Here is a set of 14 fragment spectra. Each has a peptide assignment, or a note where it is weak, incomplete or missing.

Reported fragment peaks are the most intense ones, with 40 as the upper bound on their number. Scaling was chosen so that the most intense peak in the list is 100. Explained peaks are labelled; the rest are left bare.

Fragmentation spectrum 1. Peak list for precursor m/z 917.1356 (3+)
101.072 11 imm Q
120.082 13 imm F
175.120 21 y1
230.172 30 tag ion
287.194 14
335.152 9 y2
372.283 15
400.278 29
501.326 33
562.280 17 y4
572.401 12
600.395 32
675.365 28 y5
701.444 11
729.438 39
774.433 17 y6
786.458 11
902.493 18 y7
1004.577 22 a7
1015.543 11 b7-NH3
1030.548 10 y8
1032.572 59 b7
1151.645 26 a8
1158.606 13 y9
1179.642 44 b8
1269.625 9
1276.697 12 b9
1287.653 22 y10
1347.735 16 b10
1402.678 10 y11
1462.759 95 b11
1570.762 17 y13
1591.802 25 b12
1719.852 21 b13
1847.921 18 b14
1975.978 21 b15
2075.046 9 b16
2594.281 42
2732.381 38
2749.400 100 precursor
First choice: (tmt)-ATRPFTEFPADEQQQVLQVC(cam)R
Estimated confidence: 0.99
Mods: a TMT 6/10/11-plex tag on the N-terminus and carbamidomethylation on C20
Calculated mass: 2748.3856 Da
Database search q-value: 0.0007
Organism: Cupriavidus necator

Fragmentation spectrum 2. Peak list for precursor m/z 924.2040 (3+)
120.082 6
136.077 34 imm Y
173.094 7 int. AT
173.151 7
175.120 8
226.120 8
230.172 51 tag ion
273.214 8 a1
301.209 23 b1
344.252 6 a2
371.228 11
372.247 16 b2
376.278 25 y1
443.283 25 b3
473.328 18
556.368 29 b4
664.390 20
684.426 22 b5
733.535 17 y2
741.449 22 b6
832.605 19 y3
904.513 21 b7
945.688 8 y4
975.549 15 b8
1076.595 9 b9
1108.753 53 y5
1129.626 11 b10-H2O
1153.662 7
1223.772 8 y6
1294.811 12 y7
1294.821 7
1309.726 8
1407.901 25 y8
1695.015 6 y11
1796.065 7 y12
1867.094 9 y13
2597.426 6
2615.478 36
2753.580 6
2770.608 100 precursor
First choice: (tmt)-AAALQGYATATDLADYLVK(tmt)K(tmt)
Estimated confidence: 0.99
Mods: a TMT 6/10/11-plex tag on the N-terminus, a TMT 6/10/11-plex tag on K19 and a TMT 6/10/11-plex tag on K20
Calculated mass: 2769.5885 Da
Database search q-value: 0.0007
Organism: Cupriavidus necator

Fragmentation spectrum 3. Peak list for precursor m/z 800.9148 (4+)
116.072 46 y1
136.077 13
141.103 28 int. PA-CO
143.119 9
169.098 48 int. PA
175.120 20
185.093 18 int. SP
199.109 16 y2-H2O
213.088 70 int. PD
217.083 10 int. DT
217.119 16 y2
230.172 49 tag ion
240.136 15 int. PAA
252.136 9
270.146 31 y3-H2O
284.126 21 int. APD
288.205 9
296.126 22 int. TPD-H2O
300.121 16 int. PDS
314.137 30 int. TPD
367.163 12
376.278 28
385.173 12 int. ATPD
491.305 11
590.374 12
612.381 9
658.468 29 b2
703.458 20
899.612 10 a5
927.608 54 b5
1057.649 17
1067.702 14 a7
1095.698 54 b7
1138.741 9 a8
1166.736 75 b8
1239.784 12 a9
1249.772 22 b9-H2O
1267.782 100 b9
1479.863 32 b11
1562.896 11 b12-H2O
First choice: (tmt)-AK(tmt)PATPAATPDTPAAPDATPDSPDTPATP
Estimated confidence: 0.90
Mods: a TMT 6/10/11-plex tag on the N-terminus and a TMT 6/10/11-plex tag on K2
Calculated mass: 3199.6290 Da
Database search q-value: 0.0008
Organism: Cupriavidus necator

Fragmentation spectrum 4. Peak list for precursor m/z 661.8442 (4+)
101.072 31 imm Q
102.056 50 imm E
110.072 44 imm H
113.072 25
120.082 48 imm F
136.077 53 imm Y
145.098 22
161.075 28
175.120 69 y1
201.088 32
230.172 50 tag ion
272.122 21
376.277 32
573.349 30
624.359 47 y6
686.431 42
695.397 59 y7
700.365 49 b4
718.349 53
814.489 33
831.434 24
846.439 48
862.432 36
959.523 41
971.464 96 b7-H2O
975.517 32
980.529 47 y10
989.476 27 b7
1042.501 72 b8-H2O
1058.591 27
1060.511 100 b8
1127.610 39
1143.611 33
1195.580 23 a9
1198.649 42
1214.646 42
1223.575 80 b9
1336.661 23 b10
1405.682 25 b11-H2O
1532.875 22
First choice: (tmt)-FHEGMGTAYLSQIGEVAGAALHR
Estimated confidence: 0.90
Mods: a TMT 6/10/11-plex tag on the N-terminus
Calculated mass: 2643.3430 Da
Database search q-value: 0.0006
Organism: Cupriavidus necator

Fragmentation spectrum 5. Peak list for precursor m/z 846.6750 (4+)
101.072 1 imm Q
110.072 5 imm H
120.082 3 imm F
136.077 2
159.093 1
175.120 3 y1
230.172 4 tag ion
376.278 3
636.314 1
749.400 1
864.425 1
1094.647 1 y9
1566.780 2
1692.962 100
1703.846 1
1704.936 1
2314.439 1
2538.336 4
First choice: (tmt)-FLQLC(cam)ADHNM(ox)QVC(cam)QPTTPAQIFHLLR
Estimated confidence: 0.60
Also possible: something unlisted (prob. 0.40)

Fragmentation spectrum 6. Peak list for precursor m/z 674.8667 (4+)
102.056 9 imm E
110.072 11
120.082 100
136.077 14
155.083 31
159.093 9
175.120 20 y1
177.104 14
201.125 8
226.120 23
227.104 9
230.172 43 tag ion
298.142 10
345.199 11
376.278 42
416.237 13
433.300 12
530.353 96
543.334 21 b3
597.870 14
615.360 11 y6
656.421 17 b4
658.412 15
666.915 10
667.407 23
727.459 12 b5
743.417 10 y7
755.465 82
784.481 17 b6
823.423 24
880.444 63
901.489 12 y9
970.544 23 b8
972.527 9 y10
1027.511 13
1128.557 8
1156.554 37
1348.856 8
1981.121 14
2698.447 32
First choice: (tmt)-LAELAGADLSAVTGPEASAQAQALGR
Estimated confidence: 0.90
Mods: a TMT 6/10/11-plex tag on the N-terminus
Calculated mass: 2695.4344 Da
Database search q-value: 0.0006
Organism: Cupriavidus necator

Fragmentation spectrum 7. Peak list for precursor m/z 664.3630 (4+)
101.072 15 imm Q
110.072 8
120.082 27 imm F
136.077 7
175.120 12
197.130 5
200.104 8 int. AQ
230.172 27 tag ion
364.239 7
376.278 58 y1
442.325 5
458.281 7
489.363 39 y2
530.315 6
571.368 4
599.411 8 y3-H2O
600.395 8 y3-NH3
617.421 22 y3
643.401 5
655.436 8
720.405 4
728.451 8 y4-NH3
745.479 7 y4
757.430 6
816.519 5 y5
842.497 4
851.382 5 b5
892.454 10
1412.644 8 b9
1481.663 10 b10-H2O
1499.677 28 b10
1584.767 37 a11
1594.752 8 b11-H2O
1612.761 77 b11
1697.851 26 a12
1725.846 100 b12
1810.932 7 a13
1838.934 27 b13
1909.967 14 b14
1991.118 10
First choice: (tmt)-MMETEFREESLLIAQQLK(tmt)
Estimated confidence: 0.99
Mods: a TMT 6/10/11-plex tag on the N-terminus and a TMT 6/10/11-plex tag on K18
Calculated mass: 2653.4225 Da
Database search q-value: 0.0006
Organism: Cupriavidus necator

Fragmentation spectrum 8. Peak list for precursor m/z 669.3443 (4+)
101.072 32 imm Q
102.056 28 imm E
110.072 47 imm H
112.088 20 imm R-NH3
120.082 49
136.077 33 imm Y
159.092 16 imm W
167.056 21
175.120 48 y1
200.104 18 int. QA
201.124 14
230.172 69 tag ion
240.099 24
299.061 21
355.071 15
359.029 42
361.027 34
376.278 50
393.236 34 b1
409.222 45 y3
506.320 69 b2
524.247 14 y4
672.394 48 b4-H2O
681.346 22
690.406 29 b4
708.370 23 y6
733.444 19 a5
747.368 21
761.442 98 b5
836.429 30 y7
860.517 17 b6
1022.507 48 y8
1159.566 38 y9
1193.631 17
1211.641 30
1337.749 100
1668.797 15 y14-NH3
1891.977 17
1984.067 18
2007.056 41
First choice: (tmt)-YLPSAVEQAAQQHWQAIDAYR
Estimated confidence: 0.99
Mods: a TMT 6/10/11-plex tag on the N-terminus
Calculated mass: 2673.3502 Da
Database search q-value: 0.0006
Organism: Cupriavidus necator

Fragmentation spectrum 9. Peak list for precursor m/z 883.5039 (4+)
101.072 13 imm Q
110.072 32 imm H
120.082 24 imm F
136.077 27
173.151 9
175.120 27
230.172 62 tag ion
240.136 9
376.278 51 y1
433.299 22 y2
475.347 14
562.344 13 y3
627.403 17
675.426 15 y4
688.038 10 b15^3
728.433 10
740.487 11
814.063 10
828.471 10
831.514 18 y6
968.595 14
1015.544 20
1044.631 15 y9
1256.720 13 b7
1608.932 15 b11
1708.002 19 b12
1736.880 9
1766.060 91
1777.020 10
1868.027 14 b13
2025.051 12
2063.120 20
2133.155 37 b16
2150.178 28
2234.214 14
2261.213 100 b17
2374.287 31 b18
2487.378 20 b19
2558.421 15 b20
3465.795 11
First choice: (tmt)-HFAQADK(tmt)PIAAVC(cam)HGAQLLAAAGVLEGK(tmt)
Estimated confidence: 0.99
Mods: a TMT 6/10/11-plex tag on the N-terminus, a TMT 6/10/11-plex tag on K7, carbamidomethylation on C13 and a TMT 6/10/11-plex tag on K28
Calculated mass: 3529.9800 Da
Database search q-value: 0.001
Organism: Cupriavidus necator

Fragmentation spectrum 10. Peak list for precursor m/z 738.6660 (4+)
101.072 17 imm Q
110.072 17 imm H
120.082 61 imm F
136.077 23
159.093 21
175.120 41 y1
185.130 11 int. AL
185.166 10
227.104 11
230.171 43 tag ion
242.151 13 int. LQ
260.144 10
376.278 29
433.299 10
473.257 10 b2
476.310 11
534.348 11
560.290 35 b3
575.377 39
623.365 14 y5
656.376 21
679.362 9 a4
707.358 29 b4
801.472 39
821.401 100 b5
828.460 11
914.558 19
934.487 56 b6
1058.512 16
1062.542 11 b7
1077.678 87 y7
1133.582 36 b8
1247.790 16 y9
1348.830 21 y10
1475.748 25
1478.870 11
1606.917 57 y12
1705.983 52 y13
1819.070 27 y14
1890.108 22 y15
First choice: (tmt)-DQSFNLQALVEETGLPK(tmt)PTLHR
Estimated confidence: 0.99
Mods: a TMT 6/10/11-plex tag on the N-terminus and a TMT 6/10/11-plex tag on K17
Calculated mass: 2950.6282 Da
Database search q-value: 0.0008
Organism: Cupriavidus necator

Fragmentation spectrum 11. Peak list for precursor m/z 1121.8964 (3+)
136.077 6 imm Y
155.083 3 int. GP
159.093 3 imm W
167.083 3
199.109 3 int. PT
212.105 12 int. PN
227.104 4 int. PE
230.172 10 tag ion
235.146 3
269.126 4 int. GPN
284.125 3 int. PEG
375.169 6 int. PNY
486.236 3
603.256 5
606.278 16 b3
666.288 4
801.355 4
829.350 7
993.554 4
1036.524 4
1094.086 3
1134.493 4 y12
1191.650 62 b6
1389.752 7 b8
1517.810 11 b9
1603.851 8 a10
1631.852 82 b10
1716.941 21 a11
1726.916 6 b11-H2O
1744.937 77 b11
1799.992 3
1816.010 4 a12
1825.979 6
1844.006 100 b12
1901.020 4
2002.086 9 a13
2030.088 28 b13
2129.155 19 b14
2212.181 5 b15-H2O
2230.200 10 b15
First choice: (tmt)-TC(cam)DIK(tmt)DPTQNIVWVTPEGGGGPNYVGM
Estimated confidence: 0.90
Mods: a TMT 6/10/11-plex tag on the N-terminus, carbamidomethylation on C2 and a TMT 6/10/11-plex tag on K5
Calculated mass: 3362.6681 Da
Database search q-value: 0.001
Organism: Cupriavidus necator

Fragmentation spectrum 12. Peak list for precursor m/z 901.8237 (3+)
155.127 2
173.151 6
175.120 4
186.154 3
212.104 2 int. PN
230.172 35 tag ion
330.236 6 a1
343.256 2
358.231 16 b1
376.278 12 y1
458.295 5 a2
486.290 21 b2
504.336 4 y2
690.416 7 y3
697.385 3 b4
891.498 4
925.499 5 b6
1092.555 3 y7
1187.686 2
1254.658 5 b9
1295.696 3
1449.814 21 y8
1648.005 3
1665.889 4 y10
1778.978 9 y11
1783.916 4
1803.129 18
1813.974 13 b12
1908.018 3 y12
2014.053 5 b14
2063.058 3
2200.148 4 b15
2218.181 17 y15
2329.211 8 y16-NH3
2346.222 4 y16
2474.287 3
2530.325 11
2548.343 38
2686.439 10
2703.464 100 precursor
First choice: (tmt)-QQPNVELTDK(tmt)SDAEWQK(tmt)
Estimated confidence: 0.99
Mods: a TMT 6/10/11-plex tag on the N-terminus, a TMT 6/10/11-plex tag on K10 and a TMT 6/10/11-plex tag on K17
Calculated mass: 2702.4484 Da
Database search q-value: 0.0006
Organism: Cupriavidus necator

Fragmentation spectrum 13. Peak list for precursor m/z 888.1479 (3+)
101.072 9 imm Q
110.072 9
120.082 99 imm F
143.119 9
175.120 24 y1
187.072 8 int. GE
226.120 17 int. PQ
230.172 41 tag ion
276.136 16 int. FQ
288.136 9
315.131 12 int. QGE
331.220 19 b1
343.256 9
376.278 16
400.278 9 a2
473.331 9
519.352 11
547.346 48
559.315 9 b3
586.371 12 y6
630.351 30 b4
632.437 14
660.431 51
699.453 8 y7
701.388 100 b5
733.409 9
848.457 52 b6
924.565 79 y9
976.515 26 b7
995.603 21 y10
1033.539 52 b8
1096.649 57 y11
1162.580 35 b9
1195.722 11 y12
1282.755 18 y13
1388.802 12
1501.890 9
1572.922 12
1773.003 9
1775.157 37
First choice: (tmt)-TPMAAFQGEFASVTAPQLGAVAIR
Estimated confidence: 0.99
Mods: a TMT 6/10/11-plex tag on the N-terminus
Calculated mass: 2661.4151 Da
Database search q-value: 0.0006
Organism: Cupriavidus necator

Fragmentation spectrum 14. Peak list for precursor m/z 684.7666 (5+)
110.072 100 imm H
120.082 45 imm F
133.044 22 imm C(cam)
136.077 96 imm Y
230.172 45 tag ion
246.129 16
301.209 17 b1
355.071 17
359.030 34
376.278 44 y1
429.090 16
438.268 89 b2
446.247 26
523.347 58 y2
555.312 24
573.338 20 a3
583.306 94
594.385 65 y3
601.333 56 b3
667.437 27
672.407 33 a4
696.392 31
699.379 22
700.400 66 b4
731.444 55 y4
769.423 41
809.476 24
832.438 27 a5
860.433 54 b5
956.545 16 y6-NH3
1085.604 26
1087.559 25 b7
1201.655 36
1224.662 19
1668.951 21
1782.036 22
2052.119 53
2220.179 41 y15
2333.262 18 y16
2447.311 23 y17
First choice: (tmt)-AHYVC(cam)LNIEC(cam)GK(tmt)ETLAELEHAFK(tmt)
Estimated confidence: 0.99
Mods: a TMT 6/10/11-plex tag on the N-terminus, carbamidomethylation on C5, carbamidomethylation on C10, a TMT 6/10/11-plex tag on K12 and a TMT 6/10/11-plex tag on K23
Calculated mass: 3418.7986 Da
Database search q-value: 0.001
Organism: Cupriavidus necator

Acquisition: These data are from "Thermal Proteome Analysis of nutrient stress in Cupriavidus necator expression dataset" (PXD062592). Species sampled: Cupriavidus necator H16. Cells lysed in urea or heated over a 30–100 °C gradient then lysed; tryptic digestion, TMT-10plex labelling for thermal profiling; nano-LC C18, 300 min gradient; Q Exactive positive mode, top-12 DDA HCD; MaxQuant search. The protease used was trypsin. Spectrometer: Q Exactive. Fragment m/z values are singly charged equivalents where a charge could be assigned, and as recorded otherwise.